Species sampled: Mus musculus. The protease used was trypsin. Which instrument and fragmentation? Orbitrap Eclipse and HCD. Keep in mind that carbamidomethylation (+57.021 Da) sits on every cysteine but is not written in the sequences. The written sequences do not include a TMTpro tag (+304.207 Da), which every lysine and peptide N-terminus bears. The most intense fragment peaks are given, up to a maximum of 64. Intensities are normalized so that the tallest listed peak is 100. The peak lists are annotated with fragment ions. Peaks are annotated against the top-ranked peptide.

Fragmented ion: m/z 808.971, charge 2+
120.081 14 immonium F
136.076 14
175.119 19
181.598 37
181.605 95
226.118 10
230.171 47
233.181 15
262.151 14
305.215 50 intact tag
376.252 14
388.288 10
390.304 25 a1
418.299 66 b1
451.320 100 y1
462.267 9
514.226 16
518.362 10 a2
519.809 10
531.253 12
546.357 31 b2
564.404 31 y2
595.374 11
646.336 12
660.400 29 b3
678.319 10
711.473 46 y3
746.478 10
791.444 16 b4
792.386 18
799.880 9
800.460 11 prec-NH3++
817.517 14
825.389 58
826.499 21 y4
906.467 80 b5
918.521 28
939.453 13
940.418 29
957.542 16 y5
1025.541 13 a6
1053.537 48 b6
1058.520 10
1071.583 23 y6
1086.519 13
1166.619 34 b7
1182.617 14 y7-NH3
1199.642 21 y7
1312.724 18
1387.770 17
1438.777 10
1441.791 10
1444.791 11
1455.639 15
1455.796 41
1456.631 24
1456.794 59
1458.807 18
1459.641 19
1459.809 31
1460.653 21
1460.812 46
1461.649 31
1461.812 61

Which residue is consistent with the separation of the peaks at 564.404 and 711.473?
The two peaks differ by 147.069; this matches phenylalanine (F), residue mass 147.068.

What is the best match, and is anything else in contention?
LQNMDFLK
Match probability: 99%

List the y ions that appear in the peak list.
y1, y2, y3, y4, y5, y6 and y7.